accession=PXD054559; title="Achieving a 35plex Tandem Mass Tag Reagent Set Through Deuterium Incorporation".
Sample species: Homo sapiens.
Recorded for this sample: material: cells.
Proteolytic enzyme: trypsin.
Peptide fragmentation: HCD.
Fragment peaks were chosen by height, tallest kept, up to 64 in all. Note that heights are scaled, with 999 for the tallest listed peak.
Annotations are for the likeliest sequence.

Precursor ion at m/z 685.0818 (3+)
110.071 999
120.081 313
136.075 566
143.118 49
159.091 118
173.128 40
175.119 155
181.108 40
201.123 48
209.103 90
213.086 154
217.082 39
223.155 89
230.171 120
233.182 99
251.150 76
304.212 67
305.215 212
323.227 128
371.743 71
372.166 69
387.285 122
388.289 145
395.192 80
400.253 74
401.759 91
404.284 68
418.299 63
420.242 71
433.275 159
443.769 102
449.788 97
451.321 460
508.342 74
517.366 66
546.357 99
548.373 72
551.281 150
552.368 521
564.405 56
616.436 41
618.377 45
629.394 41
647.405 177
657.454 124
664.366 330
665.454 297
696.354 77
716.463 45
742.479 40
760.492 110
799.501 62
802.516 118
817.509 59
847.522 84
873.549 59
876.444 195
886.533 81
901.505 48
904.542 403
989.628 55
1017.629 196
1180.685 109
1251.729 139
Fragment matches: y1 +K[TMTpro] (451.321), y2 +T (552.368), y3 +I (665.454), y4 +H (802.516), y4++ (401.759), y5 +A (873.549), b1 +[TMTpro]-Q (433.275), b2 +L (546.357), b3 +T (647.405), b4 +L (760.492), b5 +S (847.522), b6 +G (904.542), b7 +I (1017.629), b8 +Y (1180.685), b9 +A (1251.729), b3-H2O (629.394), b4-H2O (742.479), b6-H2O (886.533), a7 (989.628), int(LS-CO) (173.128), int(AH-CO) (181.108), int(LS) (201.123), int(AH) (209.103), int(HI-CO) (223.155), int(HI) (251.150), int(YAH) (372.166), immonium H (110.071), immonium Y (136.075), tag ion (305.215)
Potential peptides: {"[TMTpro]-QLTLSGIYAHITK[TMTpro]": "99%"}
Molecular formula: C82[13C]14H159N19[15N]4O25
Calculated mass: 2052.2229 Da
Error: +0.3 ppm
Bonds covered: 12 of 12
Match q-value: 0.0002
Protein match: Forkhead box protein K1 (FOXK1, P85037)
Protein positions: 325-337
Order not shown by the fragments: none